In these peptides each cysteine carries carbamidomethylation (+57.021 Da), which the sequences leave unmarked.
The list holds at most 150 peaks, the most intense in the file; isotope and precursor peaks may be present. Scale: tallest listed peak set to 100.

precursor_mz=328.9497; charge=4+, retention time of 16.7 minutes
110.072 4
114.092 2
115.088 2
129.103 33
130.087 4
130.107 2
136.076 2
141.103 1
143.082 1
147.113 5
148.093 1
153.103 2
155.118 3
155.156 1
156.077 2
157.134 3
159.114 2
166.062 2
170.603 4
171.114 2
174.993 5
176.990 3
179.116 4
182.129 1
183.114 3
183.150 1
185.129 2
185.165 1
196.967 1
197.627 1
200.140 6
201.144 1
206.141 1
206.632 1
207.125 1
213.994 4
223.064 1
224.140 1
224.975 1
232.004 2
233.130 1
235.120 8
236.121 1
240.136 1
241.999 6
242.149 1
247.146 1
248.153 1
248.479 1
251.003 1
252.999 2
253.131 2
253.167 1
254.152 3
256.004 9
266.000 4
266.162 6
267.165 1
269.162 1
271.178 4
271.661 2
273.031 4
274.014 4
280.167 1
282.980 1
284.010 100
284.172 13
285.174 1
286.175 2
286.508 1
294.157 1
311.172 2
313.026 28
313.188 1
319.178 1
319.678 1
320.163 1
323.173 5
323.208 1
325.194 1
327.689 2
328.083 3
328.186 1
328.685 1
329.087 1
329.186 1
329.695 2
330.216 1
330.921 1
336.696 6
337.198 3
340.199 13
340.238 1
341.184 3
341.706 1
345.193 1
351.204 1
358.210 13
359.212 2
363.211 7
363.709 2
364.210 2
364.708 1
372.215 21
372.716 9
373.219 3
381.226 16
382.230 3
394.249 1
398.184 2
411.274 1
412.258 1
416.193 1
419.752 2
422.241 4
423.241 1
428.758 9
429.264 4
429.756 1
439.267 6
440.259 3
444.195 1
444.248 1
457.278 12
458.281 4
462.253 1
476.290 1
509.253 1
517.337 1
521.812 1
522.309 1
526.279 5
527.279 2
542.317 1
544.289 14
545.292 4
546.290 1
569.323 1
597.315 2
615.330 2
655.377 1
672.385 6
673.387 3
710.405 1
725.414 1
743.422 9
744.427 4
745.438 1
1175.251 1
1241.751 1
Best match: KAASVIAKYPHK - almost certain, 99%
Calculated monoisotopic mass: 1311.7663 Da; Protein match: DNA polymerase beta (POLB, P06746); Protein positions: 41-52; Measured neutral mass: 1311.770 Da; Order not shown by the fragments: K1-A2
Marked peaks: 129.103 y1-H2O, 372.215 y6 2+, 381.226 y3, 544.289 y4, 284.172 y2, 358.210 b4, 340.199 b4-H2O, 457.278 b5, 743.422 y6, 428.758 y7 2+, 372.716 y6 2+ M+1, 439.267 b5-H2O, 266.162 y2-H2O, 672.385 y5, 336.696 y5 2+, 200.140 b2, 526.279 y4-H2O, 147.113 y1, 545.292 y4 M+1, 458.281 b5 M+1, 130.087 y1-NH3, 744.427 y6 M+1, 170.603 b4-H2O 2+, 271.178 b3, 110.072 imm(H), 183.114 b2-NH3, 337.198 y5 2+ M+1, 373.219 y6 2+ M+2, 673.387 y5 M+1, 254.152 b3-NH3, 382.230 y3 M+1, 341.184 b4-NH3, 359.212 b4 M+1, 398.184 YPH internal, 527.279 y4-H2O M+1, 130.107 y1-H2O M+1, 136.076 imm(Y), 286.175 y7 3+, 329.186 AASV internal, 253.167 b3-H2O, 286.508 y7 3+ M+1, 267.165 y2-H2O M+1, 248.479 y6 3+, 522.309 y9 2+ M+1, 182.129 b2-H2O, 285.174 y2 M+1, 330.216 a4, 546.290 y4 M+2, 476.290 IAKY internal, 521.812 y9 2+, 201.144 b2 M+1

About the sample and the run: Sample origin: Homo sapiens. Proteolytic enzyme: trypsin. Fragmentation by HCD.